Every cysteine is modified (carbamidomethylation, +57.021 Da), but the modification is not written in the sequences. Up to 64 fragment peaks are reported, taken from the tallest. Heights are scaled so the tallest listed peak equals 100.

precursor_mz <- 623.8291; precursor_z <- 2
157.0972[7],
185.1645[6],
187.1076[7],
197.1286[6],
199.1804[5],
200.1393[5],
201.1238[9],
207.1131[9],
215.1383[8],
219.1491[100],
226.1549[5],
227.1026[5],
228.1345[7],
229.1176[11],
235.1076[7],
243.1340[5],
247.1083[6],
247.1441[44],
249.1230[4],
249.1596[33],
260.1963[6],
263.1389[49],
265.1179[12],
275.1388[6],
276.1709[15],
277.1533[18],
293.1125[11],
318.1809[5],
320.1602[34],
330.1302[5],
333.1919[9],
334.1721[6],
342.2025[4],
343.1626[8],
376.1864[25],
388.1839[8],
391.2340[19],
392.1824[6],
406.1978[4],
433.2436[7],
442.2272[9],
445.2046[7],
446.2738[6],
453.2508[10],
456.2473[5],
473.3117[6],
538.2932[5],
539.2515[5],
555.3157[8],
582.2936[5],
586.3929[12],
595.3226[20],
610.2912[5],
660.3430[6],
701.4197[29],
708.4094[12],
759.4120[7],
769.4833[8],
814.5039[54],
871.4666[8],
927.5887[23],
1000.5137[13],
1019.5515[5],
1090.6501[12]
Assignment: FVEYLGFKPF
Chance of being right: 0.99
PTMs: none
Calculated monoisotopic mass: 1245.6434 Da
Precursor error: +0.2 ppm
From protein: 4-diphosphocytidyl-2-C-methyl-D-erythritol kinase (ispE, O67060)
Organism: Aquifex aeolicus
Specificity: one end was not made by the enzyme
Peak labels: 219.1491 = a2, 247.1441 = b2, 263.1389 = y2, 318.1809 = internal LGF, 333.1919 = internal GFK, 376.1864 = b3, 388.1839 = internal EYL-H2O, 391.2340 = y3, 392.1824 = internal VEY, 406.1978 = internal EYL, 446.2738 = internal LGFK, 539.2515 = b4, 595.3226 = y5, 708.4094 = y6, 871.4666 = y7, 1000.5137 = y8

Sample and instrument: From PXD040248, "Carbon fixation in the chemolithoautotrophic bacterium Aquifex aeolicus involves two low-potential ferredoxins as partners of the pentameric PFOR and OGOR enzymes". Sample origin: Aquifex aeolicus. Conditions of this sample: strain: VF5; material: cells; medium: SME mineral medium with thiosulfate under H2/CO2; time: late exponential phase; extract: total protein extract (5% SDS), S-Trap digestion. Proteins were subjected to digestion with trypsin. Run on Q Exactive, fragmented with HCD.